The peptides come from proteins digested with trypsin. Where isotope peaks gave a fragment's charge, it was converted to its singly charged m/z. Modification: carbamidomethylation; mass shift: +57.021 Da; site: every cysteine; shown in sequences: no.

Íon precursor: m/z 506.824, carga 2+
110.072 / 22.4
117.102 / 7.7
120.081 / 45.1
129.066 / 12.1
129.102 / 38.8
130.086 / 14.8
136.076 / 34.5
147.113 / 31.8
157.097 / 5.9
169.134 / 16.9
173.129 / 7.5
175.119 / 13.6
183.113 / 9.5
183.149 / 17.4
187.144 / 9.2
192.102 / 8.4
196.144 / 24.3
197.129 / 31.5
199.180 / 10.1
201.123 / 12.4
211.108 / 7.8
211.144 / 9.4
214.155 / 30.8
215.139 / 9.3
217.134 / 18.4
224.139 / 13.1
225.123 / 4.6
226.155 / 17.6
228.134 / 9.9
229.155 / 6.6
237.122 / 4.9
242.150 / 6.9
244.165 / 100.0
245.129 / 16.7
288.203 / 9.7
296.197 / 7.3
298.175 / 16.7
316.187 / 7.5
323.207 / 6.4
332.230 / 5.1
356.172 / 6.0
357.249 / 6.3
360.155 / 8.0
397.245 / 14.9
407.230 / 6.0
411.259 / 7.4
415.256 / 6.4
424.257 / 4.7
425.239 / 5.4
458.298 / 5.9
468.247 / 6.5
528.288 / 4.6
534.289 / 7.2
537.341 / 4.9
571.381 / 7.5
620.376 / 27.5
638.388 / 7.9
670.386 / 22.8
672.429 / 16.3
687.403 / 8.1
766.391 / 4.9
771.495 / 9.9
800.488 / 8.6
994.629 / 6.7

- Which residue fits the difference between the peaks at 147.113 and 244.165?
  They sit 97.052 apart, and that matches proline (P) (residue mass 97.053).

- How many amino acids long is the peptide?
  Residue count: 9.

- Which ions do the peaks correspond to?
  147.11 y1, 244.17 y2, 357.25 y3, 458.30 y4, 571.38 y5, 672.43 y6, 771.50 y7, 242.15 b2, 129.10 y1-H2O, 130.09 y1-NH3, 226.16 y2-H2O, 224.14 b2-H2O, 225.12 b2-NH3, 323.21 b3-H2O, 424.26 b4-H2O, 425.24 b4-NH3, 537.34 b5-H2O, 638.39 b6-H2O, 214.16 a2, 298.18 int(TLT-H2O), 316.19 int(TLT), 415.26 int(VTLT)

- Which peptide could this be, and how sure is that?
  QIVTLTIPK
Estimated probability: 99%

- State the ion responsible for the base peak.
  For m/z 244.165, the assignment is y2: the last 2 residues (PK), charge 1+.

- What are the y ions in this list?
  y1, y2, y3, y4, y5, y6 and y7.

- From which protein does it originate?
  Probable E3 ubiquitin-protein ligase HERC3 isoform X1 (LOC118268157, A0A9R0EBV1, Spodoptera frugiperda), residues 418 to 426 (other genes whose proteins hold it: 1).

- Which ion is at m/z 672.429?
  The peak at m/z 672.429 comes from y6, that is, the last 6 residues (TLTIPK), charge 1+.